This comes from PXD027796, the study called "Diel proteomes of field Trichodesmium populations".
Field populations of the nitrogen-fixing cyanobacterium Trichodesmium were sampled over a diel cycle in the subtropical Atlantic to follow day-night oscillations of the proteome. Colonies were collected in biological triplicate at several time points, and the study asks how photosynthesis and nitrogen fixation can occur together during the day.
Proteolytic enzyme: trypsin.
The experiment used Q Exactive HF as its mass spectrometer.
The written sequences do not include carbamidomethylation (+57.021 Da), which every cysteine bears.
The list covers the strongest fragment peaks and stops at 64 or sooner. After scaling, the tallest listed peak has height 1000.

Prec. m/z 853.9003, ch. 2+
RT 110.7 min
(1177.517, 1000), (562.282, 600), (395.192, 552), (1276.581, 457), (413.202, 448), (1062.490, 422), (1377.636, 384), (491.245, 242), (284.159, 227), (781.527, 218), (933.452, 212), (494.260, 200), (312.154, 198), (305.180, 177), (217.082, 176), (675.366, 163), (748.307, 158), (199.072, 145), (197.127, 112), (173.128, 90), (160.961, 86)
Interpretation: ESITVDEEEIKAESQ
Reliability: 95%
Close rivals: ESITVDEEEIAKESQ [5%]
Two adjacent residues could be the other way round.
PTMs: none
Matched intensity: 67%
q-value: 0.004
Neutral mass: 1705.786 Da
Specificity: one end was not made by the enzyme
Order taken from the database: E1-S2, K11-Q15
Interpreted peaks, assuming the first: 562.282 y5, 675.366 y6, 933.452 y8, 1062.490 y9, 1177.517 y10, 1276.581 y11, 1377.636 y12, 217.082 b2, 199.072 b2-H2O, 312.154 b3-H2O, 413.202 b4-H2O